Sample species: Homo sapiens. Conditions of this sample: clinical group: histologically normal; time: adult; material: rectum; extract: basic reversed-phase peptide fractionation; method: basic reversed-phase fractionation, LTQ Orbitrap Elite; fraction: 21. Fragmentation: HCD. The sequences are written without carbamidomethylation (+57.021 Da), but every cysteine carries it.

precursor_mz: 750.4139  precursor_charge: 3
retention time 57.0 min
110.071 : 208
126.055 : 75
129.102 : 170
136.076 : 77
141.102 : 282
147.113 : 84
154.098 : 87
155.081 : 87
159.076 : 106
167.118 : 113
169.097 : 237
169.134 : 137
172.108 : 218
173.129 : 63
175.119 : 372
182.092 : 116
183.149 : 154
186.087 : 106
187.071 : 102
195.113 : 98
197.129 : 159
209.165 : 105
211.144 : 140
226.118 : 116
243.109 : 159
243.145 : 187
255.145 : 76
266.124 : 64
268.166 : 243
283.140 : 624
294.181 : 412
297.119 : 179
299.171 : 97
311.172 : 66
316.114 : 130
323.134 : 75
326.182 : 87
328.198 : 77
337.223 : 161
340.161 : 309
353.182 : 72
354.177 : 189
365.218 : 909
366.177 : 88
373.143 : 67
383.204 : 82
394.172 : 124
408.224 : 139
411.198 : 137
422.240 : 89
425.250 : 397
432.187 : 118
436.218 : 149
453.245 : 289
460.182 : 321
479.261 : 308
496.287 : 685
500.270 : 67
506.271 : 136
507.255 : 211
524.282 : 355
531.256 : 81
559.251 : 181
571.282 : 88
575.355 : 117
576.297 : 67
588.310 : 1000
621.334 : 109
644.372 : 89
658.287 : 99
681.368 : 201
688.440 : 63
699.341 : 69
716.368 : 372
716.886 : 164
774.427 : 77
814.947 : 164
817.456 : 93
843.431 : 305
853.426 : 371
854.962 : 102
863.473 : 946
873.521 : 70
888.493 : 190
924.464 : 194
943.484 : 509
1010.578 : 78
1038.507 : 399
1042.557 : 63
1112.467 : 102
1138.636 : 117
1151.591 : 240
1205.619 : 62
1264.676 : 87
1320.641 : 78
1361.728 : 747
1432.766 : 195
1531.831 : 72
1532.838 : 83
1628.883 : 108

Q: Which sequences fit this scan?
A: APGQGLPPVAPILNAHQPSTQR - 0.99

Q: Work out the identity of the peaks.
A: 110.07 immonium H, 141.10 a2, 155.08 int PG, 167.12 int PP-CO, 169.10 b2, 169.13 int PV-CO, 175.12 y1, 183.15 int LP-CO, 186.09 int GQ, 195.11 int PP, 197.13 int PV, 211.14 int LP, 226.12 b3, 243.11 int GQG, 266.12 int HQ, 268.17 int GLP, 283.14 int PGQ, 294.18 int PPV, 299.17 int QGL, 326.18 a4, 340.16 int PGQG, 354.18 b4, 365.22 int GLPP, 383.20 a5, 394.17 b5-NH3, 411.20 b5, 453.25 int PGQGL, 496.29 a6, 506.27 b6-H2O, 507.26 b6-NH3, 524.28 b6, 571.28 y5-NH3, 575.36 int PPVAPI, 576.30 y10²⁺, 588.31 y5, 621.33 b7, 681.37 y12²⁺, 699.34 y6-NH3, 716.37 y6, 716.89 y13²⁺, 814.95 y15²⁺, 817.46 b9, 853.43 y7, 854.96 y16-NH3²⁺, 863.47 y16²⁺, 888.49 b10, 924.46 y8, 1038.51 y9, 1151.59 y10, 1264.68 y11, 1361.73 y12, 1432.77 y13, 1531.83 y14, 1532.84 y14 iso1, 1628.88 y15